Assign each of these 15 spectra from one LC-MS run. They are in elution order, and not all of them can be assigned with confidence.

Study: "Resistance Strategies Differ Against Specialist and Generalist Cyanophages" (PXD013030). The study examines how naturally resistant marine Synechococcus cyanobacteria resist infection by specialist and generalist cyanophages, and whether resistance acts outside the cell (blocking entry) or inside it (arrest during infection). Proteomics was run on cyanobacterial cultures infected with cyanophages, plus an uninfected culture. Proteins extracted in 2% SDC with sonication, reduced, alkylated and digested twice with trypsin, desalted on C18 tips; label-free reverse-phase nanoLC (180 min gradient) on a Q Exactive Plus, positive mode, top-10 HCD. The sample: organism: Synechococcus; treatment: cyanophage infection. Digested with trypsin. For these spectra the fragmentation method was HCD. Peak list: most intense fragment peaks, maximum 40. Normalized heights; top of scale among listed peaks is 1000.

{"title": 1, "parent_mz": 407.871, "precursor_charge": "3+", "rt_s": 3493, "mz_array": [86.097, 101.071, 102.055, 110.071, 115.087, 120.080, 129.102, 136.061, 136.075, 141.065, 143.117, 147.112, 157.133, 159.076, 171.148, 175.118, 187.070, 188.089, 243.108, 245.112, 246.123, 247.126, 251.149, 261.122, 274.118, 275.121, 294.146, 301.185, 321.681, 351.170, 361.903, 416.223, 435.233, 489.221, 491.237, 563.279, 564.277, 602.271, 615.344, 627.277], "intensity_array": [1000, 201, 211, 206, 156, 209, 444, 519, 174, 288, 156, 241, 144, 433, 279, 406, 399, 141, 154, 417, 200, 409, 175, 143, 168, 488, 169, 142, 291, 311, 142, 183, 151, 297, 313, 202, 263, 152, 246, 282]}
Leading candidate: not identified

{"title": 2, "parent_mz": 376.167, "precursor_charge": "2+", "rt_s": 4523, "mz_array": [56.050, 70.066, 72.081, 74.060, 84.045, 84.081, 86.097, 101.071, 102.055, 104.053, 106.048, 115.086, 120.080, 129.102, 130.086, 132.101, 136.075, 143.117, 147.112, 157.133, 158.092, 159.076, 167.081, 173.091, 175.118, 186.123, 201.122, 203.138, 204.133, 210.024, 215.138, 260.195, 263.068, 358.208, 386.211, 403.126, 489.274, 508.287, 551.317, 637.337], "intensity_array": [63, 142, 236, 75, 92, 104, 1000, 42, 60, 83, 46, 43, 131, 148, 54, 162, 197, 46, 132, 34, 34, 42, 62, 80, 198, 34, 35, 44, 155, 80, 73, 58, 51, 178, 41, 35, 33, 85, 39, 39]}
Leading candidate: DM[Oxidation]SAQAL 0.25; alternatively TAEDMGK 0.15; alternatively anything else 0.60
Peak annotations, assuming the first: y1 (132.101), y2 (203.138), y5 (489.274), b2 (263.068), b4-H2O (403.126), imm Q-NH3 (84.045), imm L/I (86.097), imm Q (101.071), imm M (104.053)

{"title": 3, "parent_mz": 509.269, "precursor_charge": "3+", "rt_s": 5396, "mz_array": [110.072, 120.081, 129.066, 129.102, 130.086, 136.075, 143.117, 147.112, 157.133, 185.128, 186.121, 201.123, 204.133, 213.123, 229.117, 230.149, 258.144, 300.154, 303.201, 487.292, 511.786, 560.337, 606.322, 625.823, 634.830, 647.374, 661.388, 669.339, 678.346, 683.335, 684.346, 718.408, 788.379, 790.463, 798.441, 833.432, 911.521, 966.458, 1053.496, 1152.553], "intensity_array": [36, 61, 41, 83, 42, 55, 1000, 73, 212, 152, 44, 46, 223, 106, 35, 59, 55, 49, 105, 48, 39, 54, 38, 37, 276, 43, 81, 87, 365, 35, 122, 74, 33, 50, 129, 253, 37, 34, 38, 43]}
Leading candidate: [Carbamidomethyl]-LSGGDQLHTGTVVGK 0.75; alternatively anything else 0.25
Peak annotations: y1 (147.112), y2 (204.133), y3 (303.201), y6 (560.337), y7 (661.388), y8 (798.441), y9 (911.521), y12²⁺ (606.322), y13²⁺ (634.830), y14²⁺ (678.346), b2 (258.144), b9 (966.458), y1-H2O (129.102), y1-NH3 (130.086), y2-H2O (186.121), y10-NH3²⁺ (511.786), y13-H2O²⁺ (625.823), y14-H2O²⁺ (669.339), a1 (143.117), a2 (230.149), int(TV) (201.123), imm H (110.072)

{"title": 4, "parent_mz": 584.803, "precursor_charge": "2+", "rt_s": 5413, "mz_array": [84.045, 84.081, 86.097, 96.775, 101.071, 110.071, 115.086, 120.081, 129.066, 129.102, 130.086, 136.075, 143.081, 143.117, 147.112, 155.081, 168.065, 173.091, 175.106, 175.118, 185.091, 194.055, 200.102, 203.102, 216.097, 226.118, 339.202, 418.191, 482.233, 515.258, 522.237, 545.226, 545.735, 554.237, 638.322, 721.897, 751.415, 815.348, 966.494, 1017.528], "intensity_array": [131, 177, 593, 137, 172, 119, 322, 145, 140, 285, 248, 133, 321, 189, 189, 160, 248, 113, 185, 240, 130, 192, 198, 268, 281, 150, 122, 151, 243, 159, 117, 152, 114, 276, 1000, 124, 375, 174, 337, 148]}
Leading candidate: TTSQIGVYSGR 0.99
Elemental formula: C49H81N15O18
Peak annotations: y1 (175.118), y4 (482.233), y6 (638.322), y9 (966.494), b2 (203.102), b4 (418.191), b2-H2O (185.091), a2 (175.106), int(SQ) (216.097), imm Q-NH3 (84.045), imm L/I (86.097), imm Q (101.071), imm Y (136.075)

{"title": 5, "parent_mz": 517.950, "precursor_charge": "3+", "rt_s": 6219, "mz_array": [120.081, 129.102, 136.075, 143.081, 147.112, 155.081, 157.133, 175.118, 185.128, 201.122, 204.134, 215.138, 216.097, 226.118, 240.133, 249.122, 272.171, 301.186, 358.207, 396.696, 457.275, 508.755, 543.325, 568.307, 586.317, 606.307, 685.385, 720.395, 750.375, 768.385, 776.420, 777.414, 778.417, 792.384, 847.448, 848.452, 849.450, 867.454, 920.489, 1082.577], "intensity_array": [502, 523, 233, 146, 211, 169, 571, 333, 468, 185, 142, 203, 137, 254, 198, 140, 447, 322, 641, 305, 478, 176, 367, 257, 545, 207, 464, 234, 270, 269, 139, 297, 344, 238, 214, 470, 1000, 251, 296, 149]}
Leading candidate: EKPQVGEVVQ[Deamidated]VGPGK 0.99
Elemental formula: C68H114N18O23
Peak annotations: y1 (147.112), y2 (204.134), y3 (301.186), y4 (358.207), y5 (457.275), y6 (586.317), y7 (685.385), b7 (768.385), b8 (867.454), y1-H2O (129.102), b2-H2O (240.133), b7-H2O (750.375), b8-H2O (849.450), precursor²⁺ (776.420)

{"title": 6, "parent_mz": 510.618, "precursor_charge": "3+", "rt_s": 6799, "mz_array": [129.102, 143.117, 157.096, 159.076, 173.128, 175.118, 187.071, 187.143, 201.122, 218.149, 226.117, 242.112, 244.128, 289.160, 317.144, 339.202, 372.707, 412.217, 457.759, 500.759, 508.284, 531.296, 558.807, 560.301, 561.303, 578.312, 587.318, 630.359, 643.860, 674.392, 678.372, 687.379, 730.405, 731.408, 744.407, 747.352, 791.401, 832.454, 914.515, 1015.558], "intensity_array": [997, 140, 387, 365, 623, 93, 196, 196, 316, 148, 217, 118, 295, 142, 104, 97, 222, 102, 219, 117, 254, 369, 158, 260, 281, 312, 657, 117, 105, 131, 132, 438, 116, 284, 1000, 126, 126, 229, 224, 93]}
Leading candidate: GVSLGTTGIGGVGK[Carbamidomethyl]GGR 0.75; alternatively anything else 0.25
Peak annotations: y1 (175.118), y3 (289.160), y5 (531.296), y6 (630.359), y8 (744.407), y8²⁺ (372.707), y10 (914.515), y10²⁺ (457.759), y11 (1015.558), y11²⁺ (508.284), y12²⁺ (558.807), y13²⁺ (587.318), y14²⁺ (643.860), b2 (157.096), b3 (244.128), y13-H2O²⁺ (578.312), b3-H2O (226.117), b4-H2O (339.202), a2 (129.102), int(GT) (159.076), int(SL-CO) (173.128), int(SL) (201.122), int(GTTG) (317.144)

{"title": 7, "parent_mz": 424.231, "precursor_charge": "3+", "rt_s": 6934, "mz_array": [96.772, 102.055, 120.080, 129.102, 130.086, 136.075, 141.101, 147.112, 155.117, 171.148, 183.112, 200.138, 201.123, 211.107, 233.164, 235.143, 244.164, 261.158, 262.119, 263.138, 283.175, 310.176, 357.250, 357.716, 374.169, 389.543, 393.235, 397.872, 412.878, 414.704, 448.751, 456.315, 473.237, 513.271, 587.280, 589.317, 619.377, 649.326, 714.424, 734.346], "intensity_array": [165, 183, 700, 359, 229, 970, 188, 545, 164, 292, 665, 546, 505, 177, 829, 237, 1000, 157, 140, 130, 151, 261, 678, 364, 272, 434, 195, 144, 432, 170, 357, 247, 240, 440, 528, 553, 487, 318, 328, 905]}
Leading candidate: NLEEAPK[Carbamidomethyl]WVK 0.35; alternatively anything else 0.65
Peak annotations: y1 (147.112), y5 (714.424), y5²⁺ (357.716), y6²⁺ (393.235), y1-H2O (129.102), y1-NH3 (130.086), y7-H2O²⁺ (448.751), y8-H2O²⁺ (513.271), b2-NH3 (211.107), a2 (200.138), imm E (102.055)

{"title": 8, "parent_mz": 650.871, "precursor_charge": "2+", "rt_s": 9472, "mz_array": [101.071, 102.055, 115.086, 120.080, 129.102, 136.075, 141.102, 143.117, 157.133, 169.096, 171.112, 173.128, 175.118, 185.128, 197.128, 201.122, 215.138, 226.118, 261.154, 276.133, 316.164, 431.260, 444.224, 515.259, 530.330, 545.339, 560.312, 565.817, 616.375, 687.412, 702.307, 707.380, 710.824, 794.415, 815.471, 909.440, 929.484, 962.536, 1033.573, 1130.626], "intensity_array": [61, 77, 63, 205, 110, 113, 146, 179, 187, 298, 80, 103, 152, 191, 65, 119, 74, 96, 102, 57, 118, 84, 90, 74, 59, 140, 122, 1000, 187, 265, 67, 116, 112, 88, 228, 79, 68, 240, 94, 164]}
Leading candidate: AVPAFQAAGVTLR 0.99
Elemental formula: C59H97N17O16
Peak annotations: y1 (175.118), y5 (545.339), y6 (616.375), y7 (687.412), y8 (815.471), y9 (962.536), y10 (1033.573), y11 (1130.626), y11²⁺ (565.817), b2 (171.112), a2 (143.117), int(PA-CO) (141.102), int(PA) (169.096), int(VT-CO) (173.128), int(VP) (197.128), int(VT) (201.122), int(TL) (215.138), int(FQ) (276.133), int(PAF) (316.164), int(PAFQ) (444.224), int(PAFQA) (515.259), imm Q (101.071), imm F (120.080)

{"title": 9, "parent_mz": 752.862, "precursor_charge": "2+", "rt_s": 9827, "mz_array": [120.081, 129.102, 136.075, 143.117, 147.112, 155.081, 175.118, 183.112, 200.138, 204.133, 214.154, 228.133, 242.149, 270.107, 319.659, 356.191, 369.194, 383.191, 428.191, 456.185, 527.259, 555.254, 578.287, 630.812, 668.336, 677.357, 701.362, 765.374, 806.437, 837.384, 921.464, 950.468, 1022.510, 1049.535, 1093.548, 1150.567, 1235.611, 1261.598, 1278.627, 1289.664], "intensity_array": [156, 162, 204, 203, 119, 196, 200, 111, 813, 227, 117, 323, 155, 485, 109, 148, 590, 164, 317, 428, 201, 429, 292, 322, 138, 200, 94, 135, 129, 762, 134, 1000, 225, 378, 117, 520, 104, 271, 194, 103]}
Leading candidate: PGDWVIC[Carbamidomethyl]VSSSAAR 0.99
Elemental formula: C64H101N19O21S
Peak annotations: y1 (175.118), y6 (578.287), y7 (677.357), y8 (837.384), y9 (950.468), y10 (1049.535), y11 (1235.611), b2 (155.081), b3 (270.107), b4 (456.185), b5 (555.254), b6 (668.336), a4 (428.191), a5 (527.259)

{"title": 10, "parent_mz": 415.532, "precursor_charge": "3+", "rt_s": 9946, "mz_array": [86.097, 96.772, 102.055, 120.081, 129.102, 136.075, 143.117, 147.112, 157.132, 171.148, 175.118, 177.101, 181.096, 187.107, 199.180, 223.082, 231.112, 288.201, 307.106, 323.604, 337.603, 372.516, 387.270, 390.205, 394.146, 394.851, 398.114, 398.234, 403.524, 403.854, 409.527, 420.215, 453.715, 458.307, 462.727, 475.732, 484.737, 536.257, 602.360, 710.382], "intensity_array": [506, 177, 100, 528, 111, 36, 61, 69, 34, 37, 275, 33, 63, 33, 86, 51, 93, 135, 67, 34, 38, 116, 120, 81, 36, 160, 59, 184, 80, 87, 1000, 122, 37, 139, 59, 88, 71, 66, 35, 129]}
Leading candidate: EFETELAVIR plus a calcium ion in place of two protons (+37.947 Da), site not determined 0.90
Peak annotations: y1 (175.118), y2 (288.201), y3 (387.270), y4 (458.307), y7²⁺ (420.215), y8²⁺ (484.737), y9³⁺ (372.516), y8-H2O²⁺ (475.732), a1 (102.055), precursor-H2O³⁺ (409.527), imm L/I (86.097), imm F (120.081)

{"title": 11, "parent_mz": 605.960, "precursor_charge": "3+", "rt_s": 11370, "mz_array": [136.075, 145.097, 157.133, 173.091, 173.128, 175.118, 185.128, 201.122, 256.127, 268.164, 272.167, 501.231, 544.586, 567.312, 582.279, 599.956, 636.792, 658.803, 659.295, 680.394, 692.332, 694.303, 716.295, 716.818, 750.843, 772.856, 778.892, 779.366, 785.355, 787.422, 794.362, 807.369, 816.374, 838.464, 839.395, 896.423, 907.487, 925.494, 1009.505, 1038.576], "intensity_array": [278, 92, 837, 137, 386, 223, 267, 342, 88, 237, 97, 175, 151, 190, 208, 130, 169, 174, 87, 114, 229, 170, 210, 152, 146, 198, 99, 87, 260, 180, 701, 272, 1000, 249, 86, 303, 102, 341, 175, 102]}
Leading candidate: ALSIDAGTYVAGFSHLR and a calcium ion in place of two protons (+37.947 Da), position not fixed by the fragments 0.40; alternatively anything else 0.60
Peak annotations: y1 (175.118), y7 (787.422), y14²⁺ (772.856), y15²⁺ (816.374), y15³⁺ (544.586), y16³⁺ (582.279), b2 (185.128), y15-H2O²⁺ (807.369), a2 (157.133), precursor-H2O³⁺ (599.956), imm Y (136.075)

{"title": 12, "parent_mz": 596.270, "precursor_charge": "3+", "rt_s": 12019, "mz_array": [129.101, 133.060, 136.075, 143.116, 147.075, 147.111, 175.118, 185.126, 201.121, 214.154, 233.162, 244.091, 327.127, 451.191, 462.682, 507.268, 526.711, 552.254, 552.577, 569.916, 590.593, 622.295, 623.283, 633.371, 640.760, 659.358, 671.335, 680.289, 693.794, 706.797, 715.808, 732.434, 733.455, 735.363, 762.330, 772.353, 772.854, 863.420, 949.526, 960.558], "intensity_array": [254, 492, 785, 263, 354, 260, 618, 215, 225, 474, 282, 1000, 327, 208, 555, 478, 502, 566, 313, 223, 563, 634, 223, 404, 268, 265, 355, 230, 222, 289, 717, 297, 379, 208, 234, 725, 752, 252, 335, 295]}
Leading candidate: DQIATEIDQIDQFGR with a calcium ion in place of two protons (+37.947 Da); the site is not settled 0.90
Peak annotations: y1 (175.118), y4 (507.268), y5 (622.295), y6 (735.363), y7 (863.420), y11²⁺ (680.289), y12²⁺ (715.808), y13²⁺ (772.353), b2 (244.091), y12-H2O²⁺ (706.797), precursor-NH3³⁺ (590.593), y13²⁺ iso1 (772.854)

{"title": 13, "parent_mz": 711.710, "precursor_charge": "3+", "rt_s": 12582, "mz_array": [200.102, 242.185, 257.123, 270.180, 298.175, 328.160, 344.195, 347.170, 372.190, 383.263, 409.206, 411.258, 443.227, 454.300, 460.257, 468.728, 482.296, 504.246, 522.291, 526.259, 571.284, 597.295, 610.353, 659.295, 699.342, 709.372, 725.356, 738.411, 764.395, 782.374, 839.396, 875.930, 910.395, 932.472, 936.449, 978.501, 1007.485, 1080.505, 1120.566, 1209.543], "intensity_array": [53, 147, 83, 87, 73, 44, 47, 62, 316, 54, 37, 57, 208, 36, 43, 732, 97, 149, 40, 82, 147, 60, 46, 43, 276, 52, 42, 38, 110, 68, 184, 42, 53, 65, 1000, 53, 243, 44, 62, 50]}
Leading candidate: [Carbamidomethyl]-VLISEVLIEGIGGHPEEER 0.35; alternatively anything else 0.65
Peak annotations: y5 (659.295), y8 (910.395), y10 (1080.505), y11 (1209.543), y16²⁺ (875.930), y17²⁺ (932.472), b2 (270.180), b3 (383.263), a2 (242.185)

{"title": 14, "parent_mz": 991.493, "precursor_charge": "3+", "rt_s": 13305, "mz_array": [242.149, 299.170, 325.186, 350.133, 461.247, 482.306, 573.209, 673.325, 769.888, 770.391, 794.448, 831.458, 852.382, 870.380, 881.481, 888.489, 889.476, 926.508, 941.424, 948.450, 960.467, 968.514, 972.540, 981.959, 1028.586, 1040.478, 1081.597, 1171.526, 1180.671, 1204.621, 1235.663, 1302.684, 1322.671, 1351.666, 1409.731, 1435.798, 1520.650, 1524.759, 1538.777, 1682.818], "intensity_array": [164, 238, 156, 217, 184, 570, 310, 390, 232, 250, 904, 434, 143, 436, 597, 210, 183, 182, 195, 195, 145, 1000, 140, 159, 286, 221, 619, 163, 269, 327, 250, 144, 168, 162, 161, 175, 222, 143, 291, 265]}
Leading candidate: VDGDGEPTVAVM[Oxidation]SFDPSAVLSSPTNPPLR at M+1 0.85; alternatively VDGDGEPTVAVMSFDP[Oxidation]SAVLSSPTNPPLR at M+1 0.05
Elemental formula: C128H203N33O46S
Peak annotations, assuming the first: y4 (482.306), y7 (794.448), y8 (881.481), y9 (968.514), y10 (1081.597), y11 (1180.671), y14 (1435.798), b6 (573.209), b9 (870.380), b10 (941.424), b11 (1040.478), b9-H2O (852.382), int(SFD) (350.133)

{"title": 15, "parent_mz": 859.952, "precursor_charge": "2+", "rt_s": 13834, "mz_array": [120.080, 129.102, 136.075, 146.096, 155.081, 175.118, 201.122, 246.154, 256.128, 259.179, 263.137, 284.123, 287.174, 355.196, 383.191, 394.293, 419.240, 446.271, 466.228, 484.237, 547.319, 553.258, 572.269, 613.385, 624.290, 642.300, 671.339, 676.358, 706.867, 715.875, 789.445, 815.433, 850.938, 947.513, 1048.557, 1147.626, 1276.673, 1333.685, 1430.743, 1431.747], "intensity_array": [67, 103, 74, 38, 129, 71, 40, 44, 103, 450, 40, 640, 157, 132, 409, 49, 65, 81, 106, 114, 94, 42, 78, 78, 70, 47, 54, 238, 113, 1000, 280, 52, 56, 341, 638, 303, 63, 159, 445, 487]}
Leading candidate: [Formyl]-FLPGEVTSAIETSLAR 0.85; alternatively anything else 0.15
Elemental formula: C76H123N19O26
Peak annotations: y1 (175.118), y2 (246.154), y4 (446.271), y5 (547.319), y6 (676.358), y7 (789.445), y9 (947.513), y10 (1048.557), y11 (1147.626), y12 (1276.673), y13 (1333.685), y14 (1430.743), y14²⁺ (715.875), b5 (572.269), b6 (671.339), y14-H2O²⁺ (706.867), precursor-H2O²⁺ (850.938), int(PG) (155.081), int(VT) (201.122), int(PGE) (284.123), int(PGEV) (383.191), int(PGEVT) (484.237), imm F (120.080), y14 iso1 (1431.747)